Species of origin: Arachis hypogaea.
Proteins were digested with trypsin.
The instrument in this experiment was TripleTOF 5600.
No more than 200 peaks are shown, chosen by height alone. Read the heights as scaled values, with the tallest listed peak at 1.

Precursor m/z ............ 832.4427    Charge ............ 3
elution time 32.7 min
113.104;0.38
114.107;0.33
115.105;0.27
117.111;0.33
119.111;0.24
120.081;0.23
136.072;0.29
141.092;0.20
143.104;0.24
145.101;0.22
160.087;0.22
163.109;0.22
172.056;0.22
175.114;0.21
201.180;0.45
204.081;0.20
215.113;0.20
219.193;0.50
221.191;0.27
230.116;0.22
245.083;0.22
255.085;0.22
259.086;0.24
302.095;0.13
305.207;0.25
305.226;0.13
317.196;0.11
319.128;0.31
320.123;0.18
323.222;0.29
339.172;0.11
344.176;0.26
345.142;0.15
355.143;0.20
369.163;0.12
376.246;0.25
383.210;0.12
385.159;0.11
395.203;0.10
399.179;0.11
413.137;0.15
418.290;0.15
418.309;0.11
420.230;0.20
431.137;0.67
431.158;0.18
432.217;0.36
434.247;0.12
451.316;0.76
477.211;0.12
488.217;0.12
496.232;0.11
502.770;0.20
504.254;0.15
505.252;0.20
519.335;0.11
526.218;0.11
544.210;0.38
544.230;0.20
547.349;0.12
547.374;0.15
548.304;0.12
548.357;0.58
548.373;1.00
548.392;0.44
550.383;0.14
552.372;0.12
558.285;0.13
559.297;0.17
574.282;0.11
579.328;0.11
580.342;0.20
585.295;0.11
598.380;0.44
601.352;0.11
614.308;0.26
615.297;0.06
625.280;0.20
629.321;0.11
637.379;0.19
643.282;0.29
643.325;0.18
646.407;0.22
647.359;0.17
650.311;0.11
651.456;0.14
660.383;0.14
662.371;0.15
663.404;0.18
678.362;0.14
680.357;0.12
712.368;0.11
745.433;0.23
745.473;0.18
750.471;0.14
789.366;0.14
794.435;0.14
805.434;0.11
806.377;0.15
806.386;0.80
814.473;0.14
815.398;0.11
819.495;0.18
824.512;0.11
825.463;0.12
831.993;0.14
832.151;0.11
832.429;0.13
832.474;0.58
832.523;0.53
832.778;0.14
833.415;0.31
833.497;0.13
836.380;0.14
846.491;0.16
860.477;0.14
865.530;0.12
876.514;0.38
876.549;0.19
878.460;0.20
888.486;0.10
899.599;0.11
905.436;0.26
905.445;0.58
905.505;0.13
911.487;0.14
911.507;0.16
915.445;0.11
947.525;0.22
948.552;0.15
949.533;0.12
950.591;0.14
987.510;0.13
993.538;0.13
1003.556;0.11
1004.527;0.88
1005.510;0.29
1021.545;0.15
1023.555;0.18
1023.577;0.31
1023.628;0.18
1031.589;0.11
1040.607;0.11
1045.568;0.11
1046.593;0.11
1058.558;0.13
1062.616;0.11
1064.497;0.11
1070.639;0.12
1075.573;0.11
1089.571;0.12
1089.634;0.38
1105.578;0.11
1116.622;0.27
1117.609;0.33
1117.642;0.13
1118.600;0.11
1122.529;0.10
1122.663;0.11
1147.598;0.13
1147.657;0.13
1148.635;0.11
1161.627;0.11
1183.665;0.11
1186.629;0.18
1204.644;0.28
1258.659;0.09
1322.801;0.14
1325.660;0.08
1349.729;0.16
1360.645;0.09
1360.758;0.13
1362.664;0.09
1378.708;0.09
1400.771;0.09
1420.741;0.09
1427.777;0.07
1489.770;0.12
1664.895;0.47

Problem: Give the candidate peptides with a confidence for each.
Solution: (itraq8)-DQEEVVLSSEQDSFFK(itraq8) (99%)

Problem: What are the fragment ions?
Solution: 113.104 reporter | 114.107 reporter | 115.105 reporter | 117.111 reporter | 119.111 reporter | 451.316 y1 | 548.304 b2 | 598.380 y2 | 745.473 y3 | 789.366 b4-NH3 | 806.386 b4 | 814.473 y4-H2O | 832.429 precursor+++ | 905.445 b5 | 947.525 y5 | 987.510 b6-NH3 | 1004.527 b6 | 1058.558 y6-NH3 | 1075.573 y6 | 1117.609 b7 | 1186.629 b8-H2O | 1204.644 b8 | 1378.708 y9 | 1420.741 b10

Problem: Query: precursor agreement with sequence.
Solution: Referenced to the computed m/z of 832.4302, the error is +15.0 ppm.